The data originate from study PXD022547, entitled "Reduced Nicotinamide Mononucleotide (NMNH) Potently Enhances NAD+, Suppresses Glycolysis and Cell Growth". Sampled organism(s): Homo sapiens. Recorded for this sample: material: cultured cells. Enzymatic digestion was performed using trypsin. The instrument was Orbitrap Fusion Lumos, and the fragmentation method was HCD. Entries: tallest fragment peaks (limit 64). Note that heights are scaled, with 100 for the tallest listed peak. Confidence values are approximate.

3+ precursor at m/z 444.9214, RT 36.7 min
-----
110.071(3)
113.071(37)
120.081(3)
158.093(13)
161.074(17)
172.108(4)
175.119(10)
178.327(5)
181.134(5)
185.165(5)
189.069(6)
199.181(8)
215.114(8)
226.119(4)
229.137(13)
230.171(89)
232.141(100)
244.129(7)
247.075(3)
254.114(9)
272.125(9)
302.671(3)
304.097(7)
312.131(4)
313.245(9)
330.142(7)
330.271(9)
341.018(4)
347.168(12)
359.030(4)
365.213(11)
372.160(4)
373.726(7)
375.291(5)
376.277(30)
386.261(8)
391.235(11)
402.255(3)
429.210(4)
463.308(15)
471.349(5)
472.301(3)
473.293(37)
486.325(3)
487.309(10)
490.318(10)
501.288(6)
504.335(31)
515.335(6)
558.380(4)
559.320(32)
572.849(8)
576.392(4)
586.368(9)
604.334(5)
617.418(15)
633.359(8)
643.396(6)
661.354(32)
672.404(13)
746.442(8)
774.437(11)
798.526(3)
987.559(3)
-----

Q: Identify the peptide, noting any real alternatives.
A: GMDK[TMT6plex]LIVDGR
Probability correct: 99%
Runners-up: none close

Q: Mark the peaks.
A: y1-NH3 (158.093); a2 (161.074); y1 (175.119); b2 (189.069); y2-NH3 (215.114); tag ion (230.171); y2 (232.141); int(VDG) (272.125); b3 (304.097); y3-NH3 (330.142); y3 (347.168); y4-NH3 (429.210); y7^2+ (515.335); y5 (559.320); y8^2+ (572.849); int(MDK[TMT6plex]) (604.334); a4 (633.359); b4 (661.354); y6 (672.404); a5 (746.442); b5 (774.437)

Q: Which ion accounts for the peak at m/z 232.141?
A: The signal at m/z 232.141 is annotated y2: the last 2 residues (GR), charge 1+.

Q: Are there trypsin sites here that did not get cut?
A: 1: after K4.

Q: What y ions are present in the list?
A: y1, y2, y3, y5, y6, y7 and y8.

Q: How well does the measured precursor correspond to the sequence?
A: By calculation the m/z is 444.9217, which means an error of -0.8 ppm.